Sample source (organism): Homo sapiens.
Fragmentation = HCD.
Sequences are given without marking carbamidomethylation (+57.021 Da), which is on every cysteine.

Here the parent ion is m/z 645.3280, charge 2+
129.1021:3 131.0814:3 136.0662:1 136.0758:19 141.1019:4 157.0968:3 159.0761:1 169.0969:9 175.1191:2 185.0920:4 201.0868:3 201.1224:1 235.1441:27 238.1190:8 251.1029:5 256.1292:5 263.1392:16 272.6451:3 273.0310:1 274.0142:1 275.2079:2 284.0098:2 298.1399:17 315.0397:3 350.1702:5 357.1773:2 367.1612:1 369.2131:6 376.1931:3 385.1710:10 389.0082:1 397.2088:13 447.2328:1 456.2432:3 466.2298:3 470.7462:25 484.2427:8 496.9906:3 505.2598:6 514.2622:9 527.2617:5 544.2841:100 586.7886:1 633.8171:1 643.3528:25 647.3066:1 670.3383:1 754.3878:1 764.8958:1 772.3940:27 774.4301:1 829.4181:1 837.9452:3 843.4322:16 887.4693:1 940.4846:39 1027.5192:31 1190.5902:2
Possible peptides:
#1 VYSPAEVPAGSGR, probability 0.99
Mods: none
Molecular formula: C56H88N16O19
Monoisotopic mass: 1288.6412 Da
Mass error: +0.2 ppm
Protein: Carboxylesterase 3 (CES3, Q6UWW8)
Location: 129-141
Organism: Homo sapiens
Observed mass: 1288.641 Da
Order not fixed by the main ion series: P4-A5, G10-G12
Assignments: Y immonium = 136.0758 | int. PA-CO = 141.1019 | int. SP-CO = 157.0968 | int. PA = 169.0969 | y1 = 175.1191 | int. SP = 185.0920 | int. AE = 201.0868 | a2 = 235.1441 | int. SPA-H2O = 238.1190 | int. YS = 251.1029 | int. SPA = 256.1292 | b2 = 263.1392 | y6++ = 272.6451 | int. PAE = 298.1399 | b3 = 350.1702 | y4 = 376.1931 | int. SPAE = 385.1710 | int. PAEV = 397.2088 | y5 = 447.2328 | y10++ = 470.7462 | y11-H2O++ = 505.2598 | y11++ = 514.2622 | y6-NH3 = 527.2617 | y6 = 544.2841 | y12-H2O++ = 586.7886 | y7 = 643.3528 | b6 = 647.3066 | y8-H2O = 754.3878 | y8 = 772.3940 | b8 = 843.4322 | y10 = 940.4846 | y11 = 1027.5192 | y12 = 1190.5902